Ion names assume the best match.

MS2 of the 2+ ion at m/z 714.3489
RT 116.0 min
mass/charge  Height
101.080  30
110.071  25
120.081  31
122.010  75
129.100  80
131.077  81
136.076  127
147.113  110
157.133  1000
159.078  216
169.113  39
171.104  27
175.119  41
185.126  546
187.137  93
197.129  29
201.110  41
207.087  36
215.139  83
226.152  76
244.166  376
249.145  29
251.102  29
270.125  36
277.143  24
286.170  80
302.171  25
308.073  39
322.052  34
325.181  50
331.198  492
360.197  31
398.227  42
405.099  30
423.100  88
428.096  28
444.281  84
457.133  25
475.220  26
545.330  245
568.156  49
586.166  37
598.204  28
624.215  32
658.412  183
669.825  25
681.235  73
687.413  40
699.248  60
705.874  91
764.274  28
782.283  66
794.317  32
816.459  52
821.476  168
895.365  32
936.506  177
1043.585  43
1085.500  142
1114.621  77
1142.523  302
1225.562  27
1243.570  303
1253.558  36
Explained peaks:
mz,ion
147.113,y1
244.166,y2
331.198,y3
444.281,y4
545.330,y5
658.412,y6
821.476,y7
936.506,y8
1085.500,y9
1142.523,y10
1243.570,y11
185.126,b2
1225.562,y11-18
669.825,y12-18^2
157.133,a2
159.078,int. TG
197.129,int. LT-18
215.139,int. LT
302.171,int. TIS
308.073,int. TGC(+45.99)
322.052,int. GC(+45.99)D
423.100,int. TGC(+45.99)D
428.096,int. C(+45.99)DY
136.076,immonium Y
Rank 1: ALTGC(+45.99)DYLTISPK
Posterior probability: 99%
Other contenders: -
Chemical formula: C62H102N14O20S2
Theoretical neutral mass: 1426.6836 Da
Precursor error: -0.3 ppm
Bond coverage: 11 of 12
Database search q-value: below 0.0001

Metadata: Species: Gallus gallus. Experimental condition: strain: specific-pathogen-free White Leghorn; material: spleen; time: 4 days post-infection. Proteolysis: trypsin. The spectra were recorded on Q Exactive.